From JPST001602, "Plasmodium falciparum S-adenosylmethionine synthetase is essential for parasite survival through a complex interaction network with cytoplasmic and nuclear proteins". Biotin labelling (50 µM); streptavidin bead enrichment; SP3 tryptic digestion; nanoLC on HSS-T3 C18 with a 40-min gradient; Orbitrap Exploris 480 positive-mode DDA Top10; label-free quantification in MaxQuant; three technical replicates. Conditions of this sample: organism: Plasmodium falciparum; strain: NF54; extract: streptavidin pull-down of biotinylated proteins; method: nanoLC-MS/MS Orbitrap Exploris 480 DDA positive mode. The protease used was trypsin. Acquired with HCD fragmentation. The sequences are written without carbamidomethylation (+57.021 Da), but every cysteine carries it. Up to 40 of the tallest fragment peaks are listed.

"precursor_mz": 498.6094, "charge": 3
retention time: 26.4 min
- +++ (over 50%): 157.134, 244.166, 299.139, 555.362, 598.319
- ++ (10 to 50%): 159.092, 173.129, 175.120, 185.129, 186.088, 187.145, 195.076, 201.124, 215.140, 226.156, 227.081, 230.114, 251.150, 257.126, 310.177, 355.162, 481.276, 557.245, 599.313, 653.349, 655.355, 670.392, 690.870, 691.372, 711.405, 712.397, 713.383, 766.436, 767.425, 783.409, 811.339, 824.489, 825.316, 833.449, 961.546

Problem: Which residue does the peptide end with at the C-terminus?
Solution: K, that is, lysine.

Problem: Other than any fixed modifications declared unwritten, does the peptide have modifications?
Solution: The answer is no.

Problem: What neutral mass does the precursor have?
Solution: 1492.806 Da, i.e. (m/z − 1.00728) × 3.

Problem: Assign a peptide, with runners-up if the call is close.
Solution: LANAYHLLPEQPK
Certainty: near certain

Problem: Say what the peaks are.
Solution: {"157.134": "a2", "185.129": "b2", "226.156": "y2-H2O", "244.166": "y2", "257.126": "int. ANA", "355.162": "int. PEQ", "481.276": "y8^2", "598.319": "y5", "655.355": "y11^2", "690.870": "y12^2", "691.372": "y12^2 iso1", "711.405": "y6", "783.409": "b7", "824.489": "y7", "961.546": "y8"}

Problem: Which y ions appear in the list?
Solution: y2, y5, y6, y7, y8, y11 and y12.

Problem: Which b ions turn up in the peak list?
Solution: b2 and b7.

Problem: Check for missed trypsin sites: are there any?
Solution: Missed cleavages: none.

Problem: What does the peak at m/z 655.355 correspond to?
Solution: mz=655.355; ion=y11^2; description=the last 11 residues (NAYHLLPEQPK), charge 2+